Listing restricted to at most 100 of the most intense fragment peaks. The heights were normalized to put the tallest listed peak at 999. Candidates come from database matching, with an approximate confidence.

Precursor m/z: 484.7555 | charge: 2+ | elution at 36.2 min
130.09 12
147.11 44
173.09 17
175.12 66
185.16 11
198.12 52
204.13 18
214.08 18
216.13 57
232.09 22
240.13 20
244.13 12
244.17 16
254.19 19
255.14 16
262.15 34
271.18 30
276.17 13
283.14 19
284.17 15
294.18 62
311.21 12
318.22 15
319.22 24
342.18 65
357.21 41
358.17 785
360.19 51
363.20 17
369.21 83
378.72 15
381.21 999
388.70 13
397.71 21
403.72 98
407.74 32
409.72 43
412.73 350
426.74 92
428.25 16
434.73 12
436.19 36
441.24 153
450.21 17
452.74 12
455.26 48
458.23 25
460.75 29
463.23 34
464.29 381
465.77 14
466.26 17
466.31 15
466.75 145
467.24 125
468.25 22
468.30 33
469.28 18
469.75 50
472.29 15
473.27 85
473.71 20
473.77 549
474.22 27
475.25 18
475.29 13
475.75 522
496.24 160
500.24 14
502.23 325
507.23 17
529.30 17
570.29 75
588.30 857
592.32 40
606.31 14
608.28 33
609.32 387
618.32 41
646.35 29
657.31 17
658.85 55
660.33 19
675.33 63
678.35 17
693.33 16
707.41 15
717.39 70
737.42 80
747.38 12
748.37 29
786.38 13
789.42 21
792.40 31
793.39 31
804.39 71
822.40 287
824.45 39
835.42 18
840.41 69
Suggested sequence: SGSKIN(deam)SFK
Estimated confidence: confident
Elemental formula: C42H69N11O15
Monoisotopic mass: 967.4975 Da
Bond coverage: 8 of 8
Order taken from the database: none
Annotation: 381.21 (y3), 588.30 (b6), 475.75 (p-H2O(2+)), 609.32 (y5), 412.73 (y7(2+)), 822.40 (b8), 496.24 (y4), 441.24 (y8(2+)), 403.72 (y7-H2O(2+)), 473.27 (b5), 369.21 (y6(2+)), 737.42 (y6), 570.29 (b6-H2O), 804.39 (b8-H2O), 342.18 (b4-H2O), 675.33 (b7), 294.18 (y2), 216.13 (int SK), 198.12 (int SK-H2O), 360.19 (b4), 455.26 (b5-H2O), 147.11 (y1), 357.21 (int KIN(deam)), 824.45 (y7), 232.09 (b3), 214.08 (b3-H2O), 363.20 (y3-H2O), 657.31 (b7-H2O), 276.17 (y2-H2O), 130.09 (y1-NH3)

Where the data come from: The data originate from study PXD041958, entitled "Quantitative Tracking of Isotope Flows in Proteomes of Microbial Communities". Sample conditions: organism: acid mine drainage microbial community; material: biofilm; time: time point 0; setting: laboratory bioreactor, 40 °C, aerobic. The peptides result from digestion with trypsin. Instrument used: LTQ Orbitrap Velos. Fragmentation used: CID.